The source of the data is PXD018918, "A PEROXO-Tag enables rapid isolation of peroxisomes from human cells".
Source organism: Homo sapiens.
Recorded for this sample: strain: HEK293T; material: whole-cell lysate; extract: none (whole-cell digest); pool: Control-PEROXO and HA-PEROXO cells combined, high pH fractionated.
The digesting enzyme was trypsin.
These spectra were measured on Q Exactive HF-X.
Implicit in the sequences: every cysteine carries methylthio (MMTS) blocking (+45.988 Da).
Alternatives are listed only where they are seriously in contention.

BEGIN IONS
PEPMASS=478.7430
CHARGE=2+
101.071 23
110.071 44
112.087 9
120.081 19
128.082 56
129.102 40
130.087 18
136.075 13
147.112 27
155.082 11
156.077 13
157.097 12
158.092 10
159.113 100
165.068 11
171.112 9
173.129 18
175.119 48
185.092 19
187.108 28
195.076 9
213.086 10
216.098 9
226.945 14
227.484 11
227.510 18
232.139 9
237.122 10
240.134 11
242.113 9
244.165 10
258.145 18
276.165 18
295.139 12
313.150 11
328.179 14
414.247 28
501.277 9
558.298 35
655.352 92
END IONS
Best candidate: SVDPGSPAAR (99%)
Theoretical neutral mass: 955.4723 Da
Precursor mass error: -0.9 ppm
Intensity explained: 52%
Source protein: Na(+)/H(+) exchange regulatory cofactor NHE-RF2 (NHERF2, Q15599)
Protein positions: 178-187
Organism: Homo sapiens
Residues whose order the peaks leave open: S1-V2, P7-A9
Assigned peaks: [(112.087, "imm(R-NH3)"), (155.082, "internal-PG"), (157.097, "internal-SP-CO"), (158.092, "y1-NH3"), (159.113, "a2"), (175.119, "y1"), (185.092, "internal-SP"), (187.108, "b2"), (213.086, "internal-DP"), (240.134, "internal-PAA"), (242.113, "internal-PGS"), (313.150, "internal-GSPA"), (328.179, "y7(2+)"), (414.247, "y4"), (501.277, "y5"), (558.298, "y6"), (655.352, "y7")]